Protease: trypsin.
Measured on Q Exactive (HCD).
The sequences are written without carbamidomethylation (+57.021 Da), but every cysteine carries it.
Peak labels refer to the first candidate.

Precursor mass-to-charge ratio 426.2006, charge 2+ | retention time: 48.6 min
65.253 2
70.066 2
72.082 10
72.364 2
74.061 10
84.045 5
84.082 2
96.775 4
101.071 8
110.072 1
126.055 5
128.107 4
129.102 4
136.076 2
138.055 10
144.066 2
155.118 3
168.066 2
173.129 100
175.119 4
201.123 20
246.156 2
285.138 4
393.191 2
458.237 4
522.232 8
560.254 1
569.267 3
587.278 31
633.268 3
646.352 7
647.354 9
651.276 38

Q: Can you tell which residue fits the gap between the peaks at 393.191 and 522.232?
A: A gap of 129.041 fits glutamate (E), residue mass 129.043.

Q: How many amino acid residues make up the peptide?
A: Number of residues: 7.

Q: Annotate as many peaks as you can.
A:
m/z 175.119: y1
m/z 246.156: y2
m/z 393.191: y3
m/z 522.232: y4
m/z 651.276: y5
m/z 201.123: b2
m/z 458.237: y4-CH4SO
m/z 587.278: y5-CH4SO
m/z 633.268: y5-H2O
m/z 74.061: a1
m/z 173.129: a2
m/z 72.082: V immonium
m/z 84.045: E-H2O immonium

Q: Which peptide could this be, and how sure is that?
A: TVEEM[+15.9949]AR (confident)

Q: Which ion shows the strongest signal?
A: The identity of the m/z 173.129 peak is a2: the first 2 residues (TV), charge 1+, minus CO.

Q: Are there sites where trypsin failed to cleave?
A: None were missed.

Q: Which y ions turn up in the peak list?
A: y1, y2, y3, y4 and y5.